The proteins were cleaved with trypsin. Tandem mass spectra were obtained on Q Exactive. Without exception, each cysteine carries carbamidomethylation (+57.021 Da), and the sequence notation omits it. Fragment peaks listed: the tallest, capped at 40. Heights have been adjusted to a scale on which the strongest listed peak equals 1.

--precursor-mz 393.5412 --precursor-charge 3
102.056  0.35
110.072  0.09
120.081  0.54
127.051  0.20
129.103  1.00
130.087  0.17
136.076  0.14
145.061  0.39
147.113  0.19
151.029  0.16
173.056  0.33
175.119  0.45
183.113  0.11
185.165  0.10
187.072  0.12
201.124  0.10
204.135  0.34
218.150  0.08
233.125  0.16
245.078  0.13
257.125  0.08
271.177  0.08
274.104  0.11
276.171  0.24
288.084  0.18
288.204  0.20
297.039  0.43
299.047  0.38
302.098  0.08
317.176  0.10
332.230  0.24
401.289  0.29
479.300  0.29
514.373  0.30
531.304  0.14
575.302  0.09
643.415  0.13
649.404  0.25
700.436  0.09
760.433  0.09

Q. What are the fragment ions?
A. 102.056 imm(E) | 120.081 imm(F) | 129.103 y1-H2O+ | 130.087 y1-NH3+ | 147.113 y1+ | 201.124 a2+ | 204.135 y2+ | 288.084 int DGD | 302.098 int GDE | 332.230 y3+ | 479.300 y4+ | 649.404 y6+ | 760.433 y7-H2O+

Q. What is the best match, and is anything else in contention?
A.
* IDGDEGIFKGK - 99%
Likely interfering peptide: SGEIILR, charge 2, m/z 394.24; its peaks: 145.061 b2+ | 175.119 y1+ | 274.104 b3+ | 288.204 y2+ | 401.289 y3+ | 514.373 y4+ | 643.415 y5+ | 700.436 y6+